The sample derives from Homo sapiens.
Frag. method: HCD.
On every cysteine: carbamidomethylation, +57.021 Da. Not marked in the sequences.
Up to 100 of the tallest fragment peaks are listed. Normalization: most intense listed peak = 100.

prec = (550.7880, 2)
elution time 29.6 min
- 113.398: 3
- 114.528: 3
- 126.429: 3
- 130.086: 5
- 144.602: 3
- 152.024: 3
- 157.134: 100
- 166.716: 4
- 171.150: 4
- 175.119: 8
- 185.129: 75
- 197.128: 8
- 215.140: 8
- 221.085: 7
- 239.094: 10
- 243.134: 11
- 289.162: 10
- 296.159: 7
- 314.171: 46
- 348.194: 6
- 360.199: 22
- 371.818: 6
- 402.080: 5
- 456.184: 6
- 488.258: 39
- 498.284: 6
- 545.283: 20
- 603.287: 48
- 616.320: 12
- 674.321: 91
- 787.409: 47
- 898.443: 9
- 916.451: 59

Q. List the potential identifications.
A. LAEIANEANR
Match confidence: firm

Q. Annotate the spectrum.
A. a2 at 157.134 | y1 at 175.119 | b2 at 185.129 | EI-CO internal at 215.140 | EI internal at 243.134 | y2 at 289.162 | b3-H2O at 296.159 | b3 at 314.171 | y3 at 360.199 | y5 at 603.287 | y6 at 674.321 | y7 at 787.409 | y8-H2O at 898.443 | y8 at 916.451

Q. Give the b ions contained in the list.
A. b2 and b3.

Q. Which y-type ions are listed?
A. y1, y2, y3, y5, y6, y7 and y8.

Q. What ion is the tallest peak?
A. m/z 157.134 is identified as a2, representing the first 2 residues (LA), charge 1+, minus CO.